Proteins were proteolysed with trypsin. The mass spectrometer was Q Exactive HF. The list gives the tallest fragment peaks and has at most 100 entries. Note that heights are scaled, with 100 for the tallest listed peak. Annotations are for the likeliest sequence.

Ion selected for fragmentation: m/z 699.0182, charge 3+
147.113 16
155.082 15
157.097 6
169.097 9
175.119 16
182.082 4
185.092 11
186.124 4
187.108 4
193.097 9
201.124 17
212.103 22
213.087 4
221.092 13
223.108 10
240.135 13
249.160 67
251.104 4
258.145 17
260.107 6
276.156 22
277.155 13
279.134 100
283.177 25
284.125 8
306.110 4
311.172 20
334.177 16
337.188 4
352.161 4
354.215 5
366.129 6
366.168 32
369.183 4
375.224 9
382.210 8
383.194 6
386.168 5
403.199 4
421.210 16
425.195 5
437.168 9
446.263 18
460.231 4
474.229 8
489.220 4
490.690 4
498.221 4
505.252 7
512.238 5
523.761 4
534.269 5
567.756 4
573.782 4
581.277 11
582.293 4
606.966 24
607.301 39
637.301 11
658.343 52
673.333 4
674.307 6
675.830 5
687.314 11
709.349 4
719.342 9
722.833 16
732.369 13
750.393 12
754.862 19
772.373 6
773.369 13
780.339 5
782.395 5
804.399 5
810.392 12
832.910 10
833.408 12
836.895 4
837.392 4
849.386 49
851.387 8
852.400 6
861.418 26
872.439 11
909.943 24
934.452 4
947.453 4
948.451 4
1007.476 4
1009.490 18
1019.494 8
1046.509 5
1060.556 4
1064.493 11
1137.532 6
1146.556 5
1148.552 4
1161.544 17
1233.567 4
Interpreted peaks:
ion	m/z
y1 +K	147.11
y2 +E	276.16
y3 +V	375.22
y4 +A	446.26
y6 +PD	658.34
y7 +D	773.37
y8 +V	872.44
y9 +H	1009.49
y9^2	505.25
y10 +H	1146.56
y10^2	573.78
y12^2 +GF	675.83
y14^2 +AS	754.86
y15^2 +V	804.40
y16^2 +G	832.91
y17^2 +G	861.42
y18^2 +P	909.94
y18^3	606.97
b2 +YL	277.16
y2-H2O	258.15
a2	249.16
int PGG	212.10
int PDA	284.13
int PGGV	311.17
int HVD	352.16
int PGGVA	382.21
int PDAV	383.19
int HHVD	489.22
int PDAVE	512.24
y18^3 13C	607.30
y16^2 13C	833.41
First choice: YLPGGVASGFHHVDPDAVEK (high, 99%)
Modifications: none
Elemental formula: C95H139N25O29
Theoretical neutral mass: 2094.0171 Da
Precursor error: +7.5 ppm
Bond coverage: 15 of 19
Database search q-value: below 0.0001
Measured neutral mass: 2094.033 Da